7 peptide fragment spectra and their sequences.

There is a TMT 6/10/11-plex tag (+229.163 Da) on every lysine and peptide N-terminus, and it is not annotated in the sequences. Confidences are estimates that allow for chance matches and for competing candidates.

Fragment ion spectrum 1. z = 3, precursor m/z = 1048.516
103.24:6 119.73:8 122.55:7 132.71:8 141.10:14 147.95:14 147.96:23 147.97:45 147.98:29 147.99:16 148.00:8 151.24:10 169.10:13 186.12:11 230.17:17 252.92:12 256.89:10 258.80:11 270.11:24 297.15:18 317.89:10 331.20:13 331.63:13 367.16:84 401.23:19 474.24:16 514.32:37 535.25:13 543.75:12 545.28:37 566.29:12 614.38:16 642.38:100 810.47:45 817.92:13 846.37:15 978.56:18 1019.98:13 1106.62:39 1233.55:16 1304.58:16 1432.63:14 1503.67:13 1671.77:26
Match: GNLQPAPAQPPGDPAAQASVSNGEDAGGGAGR
Conf.: probable, 90%
Calculated mass: 3142.5231 Da; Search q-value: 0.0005
Assigned peaks: 141.10 is int PA-CO | 169.10 is int PA | 230.17 is intact tag | 270.11 is int PGD | 297.15 is int QPA | 367.16 is int PPGD | 401.23 is b2+ | 474.24 is y6+ | 514.32 is b3+ | 535.25 is int PPGDPA | 545.28 is y7+ | 642.38 is b4+ | 810.47 is b6+ | 846.37 is y10+ | 978.56 is b8+ | 1106.62 is b9+ | 1233.55 is y14+ | 1304.58 is y15+ | 1432.63 is y16+ | 1503.67 is y17+ | 1671.77 is y19+

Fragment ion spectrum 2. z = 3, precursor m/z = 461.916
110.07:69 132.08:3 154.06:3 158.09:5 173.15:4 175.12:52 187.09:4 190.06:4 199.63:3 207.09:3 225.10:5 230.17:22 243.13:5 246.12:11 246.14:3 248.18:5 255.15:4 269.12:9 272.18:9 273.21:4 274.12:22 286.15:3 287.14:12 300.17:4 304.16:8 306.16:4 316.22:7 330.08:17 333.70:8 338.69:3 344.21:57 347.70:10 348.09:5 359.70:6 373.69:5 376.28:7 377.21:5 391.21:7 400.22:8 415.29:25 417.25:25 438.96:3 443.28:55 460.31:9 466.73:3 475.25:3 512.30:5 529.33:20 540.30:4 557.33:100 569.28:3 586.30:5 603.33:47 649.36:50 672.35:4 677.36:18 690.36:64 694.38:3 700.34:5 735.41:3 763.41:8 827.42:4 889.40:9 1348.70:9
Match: NVNHSWIER
Conf.: secure, 99%
Calculated mass: 1382.7258 Da; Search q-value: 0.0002
Assigned peaks: 110.07 is imm. H | 158.09 is y1-NH3+ | 175.12 is y1+ | 207.09 is int HS-H2O | 225.10 is int HS | 230.17 is intact tag | 243.13 is int IE | 246.12 is int SW-CO | 272.18 is int WI-CO | 274.12 is int SW | 286.15 is y2-H2O+ | 287.14 is y2-NH3+ | 300.17 is int WI | 304.16 is y2+ | 316.22 is a1+ | 338.69 is b4-H2O++ | 344.21 is b1+ | 347.70 is b4++ | 391.21 is b5++ | 400.22 is y3-NH3+ | 415.29 is a2+ | 417.25 is y3+ | 443.28 is b2+ | 475.25 is b6-H2O++ | 529.33 is a3+ | 540.30 is b3-NH3+ | 557.33 is b3+ | 586.30 is y4-NH3+ | 603.33 is y4+ | 672.35 is y5-H2O+ | 677.36 is b4-NH3+ | 690.36 is y5+ | 694.38 is b4+ | 763.41 is b5-H2O+ | 827.42 is y6+

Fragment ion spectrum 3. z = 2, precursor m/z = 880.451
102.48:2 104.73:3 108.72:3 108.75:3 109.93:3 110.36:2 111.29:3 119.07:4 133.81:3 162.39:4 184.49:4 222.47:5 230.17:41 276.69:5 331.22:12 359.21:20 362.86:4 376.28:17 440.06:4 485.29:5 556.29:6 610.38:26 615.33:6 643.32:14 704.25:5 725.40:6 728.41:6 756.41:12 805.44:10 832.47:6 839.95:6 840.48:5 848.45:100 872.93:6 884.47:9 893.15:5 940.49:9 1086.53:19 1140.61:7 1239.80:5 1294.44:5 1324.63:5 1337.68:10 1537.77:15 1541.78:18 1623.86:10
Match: EM(+15.99)NSLQSDFSK
Conf.: secure, 99%
Calculated mass: 1758.8864 Da; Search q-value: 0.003
Assigned peaks: 230.17 is intact tag | 331.22 is a1+ | 359.21 is b1+ | 376.28 is y1+ | 556.29 is b3-CH4SO+ | 610.38 is y3+ | 643.32 is b4-CH4SO+ | 725.40 is y4+ | 756.41 is b5-CH4SO+ | 848.45 is prec-CH4SO++ | 884.47 is b6-CH4SO+ | 940.49 is y6+ | 1086.53 is b8-CH4SO+ | 1140.61 is y8+ | 1337.68 is y10-CH4SO+

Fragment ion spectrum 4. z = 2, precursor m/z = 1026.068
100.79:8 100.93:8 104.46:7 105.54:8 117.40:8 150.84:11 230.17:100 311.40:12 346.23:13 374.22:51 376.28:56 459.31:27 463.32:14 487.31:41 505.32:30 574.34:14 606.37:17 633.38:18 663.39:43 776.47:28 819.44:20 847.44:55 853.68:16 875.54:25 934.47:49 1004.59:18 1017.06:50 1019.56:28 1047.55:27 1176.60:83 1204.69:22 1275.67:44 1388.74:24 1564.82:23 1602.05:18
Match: GSISSGESIEVLGTEK
Conf.: secure, 99%
Calculated mass: 2050.1200 Da; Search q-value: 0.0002
Assigned peaks: 230.17 is intact tag | 346.23 is a2+ | 374.22 is b2+ | 376.28 is y1+ | 459.31 is a3+ | 487.31 is b3+ | 505.32 is y2+ | 574.34 is b4+ | 606.37 is y3+ | 663.39 is y4+ | 776.47 is y5+ | 819.44 is a7+ | 847.44 is b7+ | 875.54 is y6+ | 934.47 is b8+ | 1004.59 is y7+ | 1017.06 is prec-H2O++ | 1019.56 is a9+ | 1047.55 is b9+ | 1176.60 is b10+ | 1204.69 is y9+ | 1275.67 is b11+ | 1388.74 is b12+ | 1564.82 is y13+

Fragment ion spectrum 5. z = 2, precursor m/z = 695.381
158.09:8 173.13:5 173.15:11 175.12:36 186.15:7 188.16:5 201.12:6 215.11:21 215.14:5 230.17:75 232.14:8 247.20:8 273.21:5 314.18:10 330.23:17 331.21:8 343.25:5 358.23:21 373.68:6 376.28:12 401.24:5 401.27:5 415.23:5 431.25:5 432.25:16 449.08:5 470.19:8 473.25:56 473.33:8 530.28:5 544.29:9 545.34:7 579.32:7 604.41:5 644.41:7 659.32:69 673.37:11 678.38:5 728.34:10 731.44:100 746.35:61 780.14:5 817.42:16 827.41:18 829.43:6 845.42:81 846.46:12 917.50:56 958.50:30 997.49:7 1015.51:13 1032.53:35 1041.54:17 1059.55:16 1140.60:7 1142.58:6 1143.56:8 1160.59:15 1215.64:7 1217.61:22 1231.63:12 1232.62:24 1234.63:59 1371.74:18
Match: QDADSVITVGR
Conf.: secure, 99%
Calculated mass: 1388.7462 Da; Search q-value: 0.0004
Assigned peaks: 158.09 is y1-NH3+ | 173.13 is int TV-CO | 175.12 is y1+ | 201.12 is int TV | 215.11 is y2-NH3+ | 215.14 is int IT | 230.17 is intact tag | 232.14 is y2+ | 314.18 is y3-NH3+ | 330.23 is a1+ | 331.21 is y3+ | 358.23 is b1+ | 401.24 is int SVIT | 415.23 is y4-NH3+ | 432.25 is y4+ | 473.25 is b2+ | 544.29 is b3+ | 545.34 is y5+ | 644.41 is y6+ | 659.32 is b4+ | 728.34 is b5-H2O+ | 731.44 is y7+ | 746.35 is b5+ | 817.42 is a6+ | 827.41 is b6-H2O+ | 845.42 is b6+ | 846.46 is y8+ | 917.50 is y9+ | 958.50 is b7+ | 1032.53 is y10+ | 1041.54 is b8-H2O+ | 1059.55 is b8+ | 1140.60 is b9-H2O+ | 1215.64 is b10+

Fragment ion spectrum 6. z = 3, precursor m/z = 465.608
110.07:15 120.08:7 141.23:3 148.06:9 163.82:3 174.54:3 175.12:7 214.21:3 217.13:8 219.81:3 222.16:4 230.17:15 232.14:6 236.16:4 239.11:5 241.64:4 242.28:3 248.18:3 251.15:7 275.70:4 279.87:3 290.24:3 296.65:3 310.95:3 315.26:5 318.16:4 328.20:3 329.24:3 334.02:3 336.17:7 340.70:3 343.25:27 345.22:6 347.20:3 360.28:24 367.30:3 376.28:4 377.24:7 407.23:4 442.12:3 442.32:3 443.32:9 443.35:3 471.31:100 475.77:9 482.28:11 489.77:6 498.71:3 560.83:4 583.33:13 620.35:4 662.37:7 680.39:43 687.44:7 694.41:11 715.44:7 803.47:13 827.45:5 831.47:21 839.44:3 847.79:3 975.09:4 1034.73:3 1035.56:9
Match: LQPFPTHIGR
Conf.: secure, 99%
Calculated mass: 1393.8033 Da; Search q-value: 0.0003
Assigned peaks: 110.07 is imm. H | 120.08 is imm. F | 175.12 is y1+ | 230.17 is intact tag | 232.14 is y2+ | 239.11 is int TH | 241.64 is y4++ | 251.15 is int HI | 315.26 is a1+ | 318.16 is int PTH-H2O | 328.20 is y3-NH3+ | 336.17 is int PTH | 340.70 is y6++ | 343.25 is b1+ | 345.22 is y3+ | 443.32 is a2+ | 471.31 is b2+ | 482.28 is y4+ | 583.33 is y5+ | 662.37 is y6-H2O+ | 680.39 is y6+ | 687.44 is a4+ | 715.44 is b4+ | 827.45 is y7+

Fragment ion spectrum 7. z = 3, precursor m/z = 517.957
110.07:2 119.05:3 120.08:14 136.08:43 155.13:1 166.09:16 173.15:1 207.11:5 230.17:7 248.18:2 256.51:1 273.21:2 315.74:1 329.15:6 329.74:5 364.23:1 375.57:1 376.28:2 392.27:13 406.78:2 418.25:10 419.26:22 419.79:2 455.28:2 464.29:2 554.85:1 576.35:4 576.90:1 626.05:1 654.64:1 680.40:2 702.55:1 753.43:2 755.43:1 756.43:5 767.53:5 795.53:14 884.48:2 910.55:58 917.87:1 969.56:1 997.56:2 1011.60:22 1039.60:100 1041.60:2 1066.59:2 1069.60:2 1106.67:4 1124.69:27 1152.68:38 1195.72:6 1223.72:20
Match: AKHDELAYF
Conf.: secure, 99%
Calculated mass: 1550.8499 Da; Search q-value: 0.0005
Assigned peaks: 110.07 is imm. H | 120.08 is imm. F | 136.08 is imm. Y | 166.09 is y1+ | 230.17 is intact tag | 273.21 is a1+ | 329.15 is y2+ | 329.74 is b2++ | 767.53 is a3+ | 795.53 is b3+ | 910.55 is b4+ | 1011.60 is a5+ | 1039.60 is b5+ | 1124.69 is a6+ | 1152.68 is b6+ | 1195.72 is a7+ | 1223.72 is b7+

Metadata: The biological source of the sample is Canis lupus familiaris. Digestion enzyme: trypsin. Instrument: Orbitrap Fusion Lumos.